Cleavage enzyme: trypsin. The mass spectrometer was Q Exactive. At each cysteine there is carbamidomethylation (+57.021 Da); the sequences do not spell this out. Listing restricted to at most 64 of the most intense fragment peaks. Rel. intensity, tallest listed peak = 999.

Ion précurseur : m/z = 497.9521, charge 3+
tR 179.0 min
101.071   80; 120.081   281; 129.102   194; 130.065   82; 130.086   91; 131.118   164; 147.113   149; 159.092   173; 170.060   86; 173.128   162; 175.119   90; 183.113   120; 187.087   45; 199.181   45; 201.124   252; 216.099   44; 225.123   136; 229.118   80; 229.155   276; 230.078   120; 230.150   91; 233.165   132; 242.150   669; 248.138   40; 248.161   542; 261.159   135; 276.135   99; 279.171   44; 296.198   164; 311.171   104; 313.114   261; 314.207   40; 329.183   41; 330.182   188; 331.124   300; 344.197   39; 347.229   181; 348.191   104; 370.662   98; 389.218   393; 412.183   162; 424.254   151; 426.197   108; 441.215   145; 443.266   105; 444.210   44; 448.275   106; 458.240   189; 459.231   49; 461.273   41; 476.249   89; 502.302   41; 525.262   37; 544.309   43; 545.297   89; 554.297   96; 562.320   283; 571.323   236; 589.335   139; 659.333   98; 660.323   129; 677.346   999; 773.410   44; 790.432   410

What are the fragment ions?
101.071: immonium Q
120.081: immonium F
129.102: y1-18
130.086: y1-17
147.113: y1
173.128: LS-28 internal
183.113: LS-18 internal
201.124: LS internal
216.099: NT internal
225.123: b2-17
229.118: LD internal
230.078: DN internal
230.150: y2-18
233.165: FL-28 internal
242.150: b2
248.138: QF-28 internal
248.161: y2
261.159: FL internal
276.135: QF internal
296.198: LSL-18 internal
313.114: DNT-18 internal
314.207: LSL internal
330.182: FLS-18 internal
331.124: DNT internal
347.229: y3
348.191: FLS internal
389.218: b3
444.210: LDNT internal
448.275: y4
461.273: FLSL internal
476.249: QFLS internal
502.302: b4
544.309: y5-18
545.297: y5-17
562.320: y5
571.323: b5-18
589.335: b5
659.333: y6-18
660.323: y6-17
677.346: y6
773.410: y7-17
790.432: y7

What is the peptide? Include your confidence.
{"LQFLSLLDNTVTK": "very high, 99%"}

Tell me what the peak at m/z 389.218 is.
m/z 389.218 is labelled b3, which refers to the first 3 residues (LQF), charge 1+.